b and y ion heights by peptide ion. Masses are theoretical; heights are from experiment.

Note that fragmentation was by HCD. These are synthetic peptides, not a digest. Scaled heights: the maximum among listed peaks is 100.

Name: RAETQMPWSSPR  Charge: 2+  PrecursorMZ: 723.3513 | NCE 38
175.119 = 95 [y(1)]
272.172 = 50 [y(2)]
357.188 = 21 [b(3)]
359.204 = 16 [y(3)]
446.236 = 13 [y(4)]
586.294 = 47 [b(5)]
717.335 = 100 [b(6)]
729.368 = 56 [y(6)]
860.408 = 27 [y(7)]
988.467 = 22 [y(8)]
1000.467 = 20 [b(8)]
1087.499 = 26 [b(9)]
1089.515 = 78 [y(9)]
1174.531 = 24 [b(10)]
1218.557 = 29 [y(10)]
1289.594 = 49 [y(11)]

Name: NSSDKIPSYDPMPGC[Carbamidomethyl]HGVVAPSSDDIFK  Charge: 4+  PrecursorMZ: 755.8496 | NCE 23
147.113 = 3 [y(1)]
202.082 = 14 [b(2)]
294.181 = 3 [y(2)]
404.141 = 2 [b(4)]
407.265 = 3 [y(3)]
454.722 = 14 [y(8)^2+]
490.240 = 3 [y(9)^2+]
532.236 = 5 [b(5)]
554.251 = 8 [b(10)^2+]
562.603 = 4 [y(16)^3+]
602.778 = 15 [b(11)^2+]
638.634 = 25 [y(18)^3+]
645.320 = 29 [b(6)]
676.977 = 4 [y(19)^3+]
686.349 = 4 [y(13)^2+]
724.351 = 2 [y(6)]
737.338 = 3 [b(21)^3+]
742.373 = 7 [b(7)]
792.693 = 5 [y(22)^3+]
794.875 = 2 [y(15)^2+]
795.360 = 2 [b(23)^3+]
811.383 = 9 [y(7)]
829.405 = 7 [b(8)]
843.401 = 100 [y(16)^2+]
908.436 = 34 [y(8)]
908.921 = 9 [y(17)^2+]
911.428 = 5 [y(25)^3+]
940.439 = 8 [y(26)^3+]
957.448 = 66 [y(18)^2+]
958.762 = 1 [b(27)^3+]
969.449 = 2 [y(27)^3+]
971.925 = 2 [b(18)^2+]
979.473 = 14 [y(9)]
992.468 = 7 [b(9)]
1014.961 = 12 [y(19)^2+]
1021.459 = 2 [b(19)^2+]
1056.978 = 2 [b(20)^2+]
1078.542 = 7 [y(10)]
1107.495 = 26 [b(10)]
1188.535 = 10 [y(22)^2+]
1234.631 = 2 [y(12)]
1335.589 = 2 [b(12)]
1371.690 = 2 [y(13)]

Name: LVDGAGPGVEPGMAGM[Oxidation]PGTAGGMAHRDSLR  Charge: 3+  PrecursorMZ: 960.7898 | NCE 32
175.119 = 11 [y(1)]
213.160 = 10 [b(2)]
328.187 = 5 [b(3)]
375.235 = 22 [y(3)]
385.208 = 5 [b(4)]
456.245 = 3 [b(5)]
490.262 = 3 [y(4)]
513.267 = 5 [b(6)]
610.320 = 2 [b(7)]
646.363 = 1 [y(5)]
667.341 = 5 [b(8)]
713.354 = 1 [y(14)^2+]
766.409 = 4 [b(9)]
786.872 = 2 [y(15)^2+]
815.383 = 12 [y(16)^2+]
850.901 = 9 [y(17)^2+]
895.452 = 5 [b(10)]
916.422 = 5 [y(18)^2+]
944.932 = 7 [y(19)^2+]
993.459 = 100 [y(20)^2+]
1057.980 = 36 [y(21)^2+]
1107.514 = 6 [y(22)^2+]
1136.025 = 7 [y(23)^2+]
1184.551 = 25 [y(24)^2+]
1213.062 = 20 [y(25)^2+]
1248.581 = 3 [y(26)^2+]
1277.091 = 7 [y(27)^2+]
1334.605 = 9 [y(28)^2+]

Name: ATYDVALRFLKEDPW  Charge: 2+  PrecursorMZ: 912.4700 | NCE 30
173.092 = 5 [b(2)]
205.097 = 7 [y(1)]
302.150 = 100 [y(2)]
336.155 = 1 [b(3)]
417.177 = 11 [y(3)]
445.740 = 1 [b(8)^2+]
451.182 = 8 [b(4)]
546.219 = 1 [y(4)]
550.251 = 2 [b(5)]
602.330 = 1 [y(9)^2+]
621.288 = 1 [b(6)]
637.848 = 1 [y(10)^2+]
674.314 = 6 [y(5)]
687.382 = 3 [y(11)^2+]
704.385 = 4 [b(12)^2+]
734.372 = 1 [b(7)]
744.896 = 1 [y(12)^2+]
761.899 = 13 [b(13)^2+]
787.398 = 1 [y(6)]
810.425 = 3 [b(14)^2+]
826.428 = 2 [y(13)^2+]
876.951 = 1 [y(14)^2+]
890.473 = 4 [b(8)]
934.467 = 1 [y(7)]
1037.542 = 2 [b(9)]
1090.568 = 2 [y(8)]
1150.625 = 6 [b(10)]
1203.652 = 2 [y(9)]
1274.689 = 3 [y(10)]
1278.720 = 5 [b(11)]
1373.758 = 1 [y(11)]
1407.763 = 4 [b(12)]
1488.785 = 1 [y(12)]
1522.790 = 18 [b(13)]
1651.848 = 1 [y(13)]

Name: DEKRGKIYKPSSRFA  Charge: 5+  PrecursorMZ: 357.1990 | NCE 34
237.123 = 15 [y(2)]
240.632 = 2 [y(4)^2+]
245.077 = 8 [b(2)]
264.817 = 1 [y(7)^3+]
265.140 = 1 [b(4)^2+]
293.651 = 2 [b(5)^2+]
332.674 = 33 [y(6)^2+]
357.698 = 25 [b(6)^2+]
373.549 = 15 [b(9)^3+]
393.224 = 34 [y(3)]
396.722 = 17 [y(7)^2+]
414.240 = 13 [b(7)^2+]
480.257 = 59 [y(4)]
495.772 = 13 [b(8)^2+]
513.304 = 5 [y(13)^3+]
534.795 = 2 [y(9)^2+]
556.318 = 3 [y(14)^3+]
559.819 = 7 [b(9)^2+]
567.289 = 58 [y(5)]
664.341 = 100 [y(6)]
714.389 = 5 [b(6)]
792.436 = 3 [y(7)]
827.473 = 4 [b(7)]
990.537 = 2 [b(8)]

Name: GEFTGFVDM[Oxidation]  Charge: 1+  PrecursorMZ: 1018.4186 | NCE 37
166.053 = 57 [y(1)]
187.071 = 35 [b(2)]
281.080 = 100 [y(2)]
334.140 = 25 [b(3)]
380.149 = 14 [y(3)]
435.187 = 11 [b(4)]
492.209 = 14 [b(5)]
527.217 = 2 [y(4)]
639.277 = 3 [b(6)]

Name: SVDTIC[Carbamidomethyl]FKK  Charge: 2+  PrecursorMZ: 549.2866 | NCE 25
147.113 = 9 [y(1)]
187.108 = 45 [b(2)]
275.208 = 4 [y(2)]
302.135 = 15 [b(3)]
348.199 = 1 [y(5)^2+]
398.723 = 3 [y(6)^2+]
403.182 = 8 [b(4)]
422.276 = 4 [y(3)]
456.236 = 39 [y(7)^2+]
505.771 = 10 [y(8)^2+]
516.266 = 2 [b(5)]
582.307 = 18 [y(4)]
676.297 = 1 [b(6)]
695.391 = 12 [y(5)]
796.439 = 21 [y(6)]
823.365 = 1 [b(7)]
911.466 = 100 [y(7)]
951.460 = 1 [b(8)]
1010.534 = 1 [y(8)]

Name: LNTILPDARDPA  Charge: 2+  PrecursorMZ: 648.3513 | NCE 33
187.108 = 9 [y(2)]
228.134 = 23 [b(2)]
302.135 = 1 [y(3)]
329.182 = 40 [b(3)]
371.180 = 8 [y(7)^2+]
427.722 = 2 [y(8)^2+]
442.266 = 11 [b(4)]
458.236 = 4 [y(4)]
529.273 = 50 [y(5)]
644.300 = 5 [y(6)]
741.353 = 100 [y(7)]
854.437 = 47 [y(8)]
967.521 = 14 [y(9)]
1068.568 = 13 [y(10)]
1109.595 = 2 [b(10)]
1182.611 = 2 [y(11)]

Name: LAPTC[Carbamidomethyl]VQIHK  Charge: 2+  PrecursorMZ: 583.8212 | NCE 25
147.113 = 1 [y(1)]
185.128 = 4 [b(2)]
284.172 = 1 [y(2)]
397.256 = 1 [y(3)]
443.234 = 1 [y(7)^2+]
491.761 = 100 [y(8)^2+]
525.314 = 1 [y(4)]
527.279 = 7 [y(9)^2+]
624.383 = 1 [y(5)]
784.413 = 2 [y(6)]
885.461 = 2 [y(7)]
982.514 = 11 [y(8)]
1020.530 = 1 [b(9)]
1053.551 = 1 [y(9)]